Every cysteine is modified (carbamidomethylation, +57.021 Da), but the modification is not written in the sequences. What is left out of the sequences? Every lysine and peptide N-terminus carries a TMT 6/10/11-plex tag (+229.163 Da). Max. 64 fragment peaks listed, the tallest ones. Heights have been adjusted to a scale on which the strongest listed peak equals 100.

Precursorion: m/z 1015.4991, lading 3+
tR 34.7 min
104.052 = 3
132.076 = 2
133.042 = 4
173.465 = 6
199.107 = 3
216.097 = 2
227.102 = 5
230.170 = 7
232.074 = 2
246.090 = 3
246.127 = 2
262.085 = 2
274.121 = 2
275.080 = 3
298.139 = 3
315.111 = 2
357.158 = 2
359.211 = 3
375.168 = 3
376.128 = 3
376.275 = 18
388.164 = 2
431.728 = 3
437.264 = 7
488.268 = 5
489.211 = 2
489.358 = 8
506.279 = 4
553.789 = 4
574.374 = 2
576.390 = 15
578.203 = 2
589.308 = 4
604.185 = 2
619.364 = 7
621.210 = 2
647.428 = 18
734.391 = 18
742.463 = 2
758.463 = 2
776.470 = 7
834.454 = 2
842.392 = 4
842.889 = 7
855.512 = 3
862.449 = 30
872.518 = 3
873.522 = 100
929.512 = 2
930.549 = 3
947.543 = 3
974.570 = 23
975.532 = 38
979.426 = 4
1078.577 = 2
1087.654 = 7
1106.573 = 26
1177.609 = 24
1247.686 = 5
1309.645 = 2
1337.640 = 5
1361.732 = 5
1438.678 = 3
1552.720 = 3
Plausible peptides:
* EFLDQLMACTNMNCLTPEASLK	0.99
Mods: only the fixed ones
Chemical formula: C124[13C]8H216N30[15N]2O41S4
Monoisotopic mass: 3043.4893 Da
Precursor mass error: -4.5 ppm
Explained intensity: 89%
Bonds covered: 21 of 21
Protein match: Coatomer subunit beta (CTHT_0034860, G0S6G7)
Organism: Chaetomium thermophilum
Precursor neutral mass: 3043.475 Da
Order not shown by the fragments: none
Marked peaks: imm. M 104.05; imm. C(cam) 133.04; int. TP 199.11; int. TN 216.10; int. PE 227.10; whole tag 230.17; int. AC 232.07; int. NM 246.09; int. CL-CO 246.13; int. CT 262.09; int. CL 274.12; int. NC 275.08; int. PEA 298.14; int. CLT-H2O 357.16; b1 359.21; int. CLT 375.17; int. CTN 376.13; y1 376.28; int. NCL 388.16; y6^2 437.26; b2-H2O 488.27; int. NCLT 489.21; y2 489.36; b2 506.28; y3 576.39; b3 619.36; y4 647.43; b4 734.39; y5-H2O 758.46; y5 776.47; a5 834.45; y6-H2O 855.51; b5 862.45; y6 873.52; a6 947.54; y7 974.57; b6 975.53; a7 1078.58; y8 1087.65; b7 1106.57; b8 1177.61; y9 1247.69; a9 1309.65; b9 1337.64; y10 1361.73; b10 1438.68; b11 1552.72

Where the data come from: The analysed material came from Thermochaetoides thermophila. The sample was digested using trypsin. Spectra from Q Exactive Plus, fragmentation method HCD.